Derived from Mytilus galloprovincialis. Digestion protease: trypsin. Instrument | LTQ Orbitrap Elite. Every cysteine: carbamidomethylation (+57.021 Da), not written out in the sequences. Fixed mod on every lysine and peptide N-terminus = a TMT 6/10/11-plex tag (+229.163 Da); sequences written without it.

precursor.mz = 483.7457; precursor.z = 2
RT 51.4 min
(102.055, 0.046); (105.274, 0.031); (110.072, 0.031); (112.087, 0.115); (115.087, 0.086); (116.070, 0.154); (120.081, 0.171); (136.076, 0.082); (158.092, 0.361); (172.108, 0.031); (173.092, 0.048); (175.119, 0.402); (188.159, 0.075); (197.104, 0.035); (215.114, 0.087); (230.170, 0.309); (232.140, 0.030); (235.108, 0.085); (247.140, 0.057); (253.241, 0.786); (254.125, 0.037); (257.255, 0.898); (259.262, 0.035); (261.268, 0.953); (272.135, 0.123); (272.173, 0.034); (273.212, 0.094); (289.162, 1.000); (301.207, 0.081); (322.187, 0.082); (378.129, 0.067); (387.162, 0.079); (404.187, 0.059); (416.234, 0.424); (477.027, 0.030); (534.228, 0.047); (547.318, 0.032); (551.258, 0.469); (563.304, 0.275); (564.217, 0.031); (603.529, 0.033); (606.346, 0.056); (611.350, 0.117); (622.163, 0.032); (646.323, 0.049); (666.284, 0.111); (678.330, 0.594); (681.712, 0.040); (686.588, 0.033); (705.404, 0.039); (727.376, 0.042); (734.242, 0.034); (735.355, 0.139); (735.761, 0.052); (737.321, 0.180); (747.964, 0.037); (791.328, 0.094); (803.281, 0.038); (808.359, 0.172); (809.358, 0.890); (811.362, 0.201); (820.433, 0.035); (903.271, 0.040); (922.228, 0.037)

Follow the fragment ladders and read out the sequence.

For precursor m/z 483.7457 and charge 2+: neutral mass 965.477 Da.

The y series is read from the C-terminus and starts from water plus a proton (19.018):
y1 175.119: +156.101 = R
y2 232.140: +57.021 = G
y3 289.162: +57.022 = G
y4 404.187: +115.025 = D
y5 551.258: +147.071 = F
y6 666.284: +115.026 = D
What is left from the last y ion to MH+: 300.20 = A with the terminal +229.16

b series, reading in from the N-terminus, initial value a proton (1.007):
b1 301.207: +300.200 = A with the terminal +229.16
b2 416.234: +115.027 = D
b3 563.304: +147.070 = F
b4 678.330: +115.026 = D
b5 735.355: +57.025 = G
Remaining mass between the last b ion and MH+ - H2O: 213.12 = a gap that fits G + R, or N + V (order open)

ADFDGGR, calculated mass 965.477 Da, is the peptide that was matched.

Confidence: very strong, 99%
Peaks accounted for: 289.162 [y3]; 678.330 [b4]; 551.258 [y5]; 416.234 [b2]; 175.119 [y1]; 158.092 [y1-NH3]; 230.170 [whole tag]; 563.304 [b3]; 120.081 [F immonium]; 735.355 [b5]; 272.135 [y3-NH3]; 112.087 [R-NH3 immonium]; 666.284 [y6]; 273.212 [a1]; 215.114 [y2-NH3]; 301.207 [b1]; 387.162 [y4-NH3]; 378.129 [internal-DFD]; 404.187 [y4]; 534.228 [y5-NH3]; 232.140 [y2]